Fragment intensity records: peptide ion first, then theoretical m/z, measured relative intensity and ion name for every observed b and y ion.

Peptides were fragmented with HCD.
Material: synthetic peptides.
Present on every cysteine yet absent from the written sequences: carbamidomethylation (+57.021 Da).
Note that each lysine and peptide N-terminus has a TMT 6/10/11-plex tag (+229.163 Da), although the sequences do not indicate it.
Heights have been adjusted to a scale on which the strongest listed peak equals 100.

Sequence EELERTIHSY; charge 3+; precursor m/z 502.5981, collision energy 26
182.081 / 13 [y1]
269.113 / 31 [y2]
359.213 / 1 [b1]
388.706 / 1 [y6++]
406.172 / 3 [y3]
443.745 / 3 [b5++]
488.255 / 7 [b2]
494.269 / 9 [b6++]
509.769 / 3 [y8++]
550.811 / 53 [b7++]
601.339 / 3 [b3]
619.341 / 100 [b8++]
662.857 / 11 [b9++]
730.382 / 2 [b4]
1100.615 / 1 [b7]

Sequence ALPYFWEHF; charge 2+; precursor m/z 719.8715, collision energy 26
301.207 / 5 [b1]
303.145 / 49 [y2]
414.291 / 13 [b2]
432.188 / 8 [y3]
618.267 / 6 [y4]
637.332 / 54 [b8++]
674.407 / 13 [b4]
765.336 / 3 [y5]
821.476 / 35 [b5]
1007.555 / 25 [b6]
1025.452 / 7 [y7]
1136.598 / 100 [b7]

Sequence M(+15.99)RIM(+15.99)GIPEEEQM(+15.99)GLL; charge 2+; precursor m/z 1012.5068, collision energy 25
377.206 / 3 [b1]
449.243 / 7 [y4]
533.307 / 3 [b2]
577.301 / 8 [y5]
595.317 / 4 [b8++]
646.391 / 5 [b3]
659.838 / 7 [b9++]
706.344 / 5 [y6]
724.360 / 14 [b10++]
788.389 / 27 [b11++]
793.426 / 5 [b4]
835.387 / 3 [y7]
850.448 / 4 [b5]
861.907 / 37 [b12++]
890.417 / 52 [b13++]
946.960 / 100 [b14++]
963.532 / 72 [b6]
1061.482 / 59 [y9]
1189.627 / 6 [b8]
1231.588 / 3 [y11]
1318.670 / 6 [b9]
1447.712 / 6 [b10]
1575.771 / 4 [b11]

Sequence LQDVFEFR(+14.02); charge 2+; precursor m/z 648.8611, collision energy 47
189.135 / 64 [y1]
336.203 / 53 [y2]
343.254 / 28 [b1]
465.246 / 4 [y3]
471.313 / 15 [b2]
586.340 / 100 [b3]
612.314 / 3 [y4]
685.408 / 22 [b4]
711.382 / 14 [y5]
826.409 / 2 [y6]
832.477 / 8 [b5]
954.468 / 2 [y7]
961.519 / 2 [b6]

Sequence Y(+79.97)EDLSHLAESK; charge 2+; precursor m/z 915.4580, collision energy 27
376.276 / 98 [y1]
463.308 / 68 [y2]
473.200 / 21 [b1]
592.350 / 40 [y3]
602.242 / 20 [b2]
663.387 / 64 [y4]
717.269 / 100 [b3]
776.472 / 32 [y5]
830.353 / 32 [b4]
913.530 / 38 [y6]
1000.562 / 32 [y7]
1054.444 / 31 [b6]
1113.646 / 46 [y8]
1167.528 / 28 [b7]
1238.566 / 19 [b8]
1367.608 / 19 [b9]

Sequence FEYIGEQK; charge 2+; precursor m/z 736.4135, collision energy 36
376.276 / 36 [y1]
377.239 / 39 [b1]
504.334 / 37 [y2]
506.281 / 100 [b2]
633.377 / 13 [y3]
669.345 / 83 [b3]
690.398 / 77 [y4]
782.429 / 38 [b4]
803.482 / 34 [y5]
839.450 / 20 [b5]
966.546 / 32 [y6]
968.493 / 28 [b6]
1095.588 / 20 [y7]
1096.551 / 17 [b7]

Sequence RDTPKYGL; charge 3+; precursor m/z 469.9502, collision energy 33
132.102 / 22 [y1]
189.123 / 26 [y2]
193.639 / 4 [b1++]
251.153 / 100 [b2++]
301.677 / 22 [b3++]
352.187 / 15 [y3]
403.752 / 11 [y5++]
501.298 / 7 [b2]
528.832 / 19 [b5++]
602.346 / 26 [b3]
610.364 / 11 [b6++]
638.874 / 15 [b7++]
709.445 / 7 [y4]
806.497 / 19 [y5]
907.545 / 19 [y6]

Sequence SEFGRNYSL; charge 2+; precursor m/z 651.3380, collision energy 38
132.102 / 17 [y1]
219.134 / 50 [y2]
317.202 / 45 [b1]
403.722 / 100 [b5++]
446.245 / 94 [b2]
460.743 / 51 [b6++]
542.275 / 35 [b7++]
585.791 / 65 [b8++]
593.313 / 62 [b3]
650.335 / 53 [b4]
709.363 / 14 [y6]
806.436 / 6 [b5]
856.431 / 55 [y7]
985.474 / 24 [y8]